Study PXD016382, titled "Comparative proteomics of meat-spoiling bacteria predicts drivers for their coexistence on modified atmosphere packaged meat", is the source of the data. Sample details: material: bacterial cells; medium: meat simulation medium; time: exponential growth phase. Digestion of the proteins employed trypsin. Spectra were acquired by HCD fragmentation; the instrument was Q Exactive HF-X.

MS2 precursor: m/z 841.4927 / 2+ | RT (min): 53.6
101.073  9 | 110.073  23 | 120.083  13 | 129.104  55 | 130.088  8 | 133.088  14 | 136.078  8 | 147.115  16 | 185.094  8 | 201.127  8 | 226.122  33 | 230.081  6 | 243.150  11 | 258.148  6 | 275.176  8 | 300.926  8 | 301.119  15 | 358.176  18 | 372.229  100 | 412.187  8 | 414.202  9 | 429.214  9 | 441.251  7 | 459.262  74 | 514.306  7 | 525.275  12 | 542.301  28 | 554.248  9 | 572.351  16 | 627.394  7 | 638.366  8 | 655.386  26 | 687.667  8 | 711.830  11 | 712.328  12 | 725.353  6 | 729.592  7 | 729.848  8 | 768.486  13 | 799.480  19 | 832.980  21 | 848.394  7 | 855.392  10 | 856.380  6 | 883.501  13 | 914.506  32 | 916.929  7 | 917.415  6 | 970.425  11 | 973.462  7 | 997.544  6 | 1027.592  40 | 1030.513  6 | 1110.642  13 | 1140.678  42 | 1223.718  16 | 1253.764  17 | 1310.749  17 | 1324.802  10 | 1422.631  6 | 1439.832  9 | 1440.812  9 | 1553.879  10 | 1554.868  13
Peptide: KNDALLLDNIISPQK
How sure: 99%
Elemental formula: C74H128N20O24
Monoisotopic mass: 1680.9410 Da
Cleavages seen: 14 of 14
Taxon: Carnobacterium maltaromaticum
Observed mass: 1680.971 Da
Annotated peaks: 101.073 [imm Q]; 129.104 [y1-H2O]; 130.088 [y1-NH3]; 147.115 [y1]; 185.094 [internal-SP]; 201.127 [internal-IS]; 226.122 [b2-NH3]; 230.081 [internal-ND]; 243.150 [b2]; 258.148 [y2-NH3]; 275.176 [y2]; 301.119 [internal-NDA]; 358.176 [b3]; 372.229 [y3]; 412.187 [b4-NH3]; 414.202 [internal-NDAL]; 429.214 [b4]; 441.251 [y4-H2O]; 459.262 [y4]; 514.306 [a5]; 525.275 [b5-NH3]; 542.301 [b5]; 572.351 [y5]; 627.394 [a6]; 638.366 [b6-NH3]; 655.386 [b6]; 799.480 [y7]; 832.980 [precursor-NH3++]; 883.501 [b8]; 914.506 [y8]; 997.544 [b9]; 1027.592 [y9]; 1140.678 [y10]; 1223.718 [b11]; 1253.764 [y11]; 1310.749 [b12]; 1324.802 [y12]; 1439.832 [y13]; 1553.879 [y14]